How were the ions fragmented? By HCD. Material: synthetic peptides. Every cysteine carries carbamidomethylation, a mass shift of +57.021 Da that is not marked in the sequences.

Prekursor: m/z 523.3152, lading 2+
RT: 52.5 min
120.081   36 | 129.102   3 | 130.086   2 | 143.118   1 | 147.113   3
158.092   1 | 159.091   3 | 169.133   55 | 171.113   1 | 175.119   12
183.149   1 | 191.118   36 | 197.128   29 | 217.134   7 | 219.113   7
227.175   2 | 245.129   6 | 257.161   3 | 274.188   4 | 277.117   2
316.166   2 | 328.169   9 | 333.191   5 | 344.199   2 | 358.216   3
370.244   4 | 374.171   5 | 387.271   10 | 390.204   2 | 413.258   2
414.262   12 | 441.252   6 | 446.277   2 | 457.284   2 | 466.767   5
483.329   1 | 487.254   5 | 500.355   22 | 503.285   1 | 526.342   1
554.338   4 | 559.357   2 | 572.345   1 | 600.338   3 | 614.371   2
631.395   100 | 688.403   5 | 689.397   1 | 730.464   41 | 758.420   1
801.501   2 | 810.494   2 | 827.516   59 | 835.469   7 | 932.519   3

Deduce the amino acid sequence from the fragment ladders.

A precursor at m/z 523.3152 with charge 2+ means a neutral mass of 1044.616 Da.

y fragments, read from the C-terminus, starting with one water and one proton (19.018):
y1 175.119: +156.101 = R
y2 274.188: +99.069 = V
y3 387.271: +113.083 = L/I
y4 500.355: +113.084 = L/I
y5 631.395: +131.040 = M
y6 730.464: +99.069 = V
y7 827.516: +97.052 = P
What is left from the last y ion to MH+: 218.11 = possibly A + F

b ions: N-terminus first, starting mass one proton (1.007):
b2 219.113: +218.106 = possibly A + F
b3 316.166: +97.053 = P

Combined: <218.106>PVMLLVR. These steps give only the mass of each gap. Read L as L or I.

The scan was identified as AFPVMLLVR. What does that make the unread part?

- AF: calculated 218.106, observed 218.106
Calculated mass 1044.615 Da; observed 1044.616 Da.

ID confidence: 99%
Interpreted peaks:
- y5, 631.395
- y7, 827.516
- int(PV-CO), 169.133
- y6, 730.464
- a2, 191.118
- imm. F, 120.081
- int(PV), 197.128
- y4, 500.355
- y7^2, 414.262
- y1, 175.119
- y3, 387.271
- int(PVM), 328.169
- int(FP-CO), 217.134
- b2, 219.113
- int(FP), 245.129
- int(PVML), 441.252
- y2, 274.188
- int(PVMLL), 554.338
- y3-NH3, 370.244
- int(MLL), 358.216
- y2-NH3, 257.161
- b3, 316.166
- y5-NH3, 614.371
- int(VMLL), 457.284
- y7-NH3, 810.494
- int(FPV), 344.199
- int(LL), 227.175
- y4-NH3, 483.329
- y1-NH3, 158.092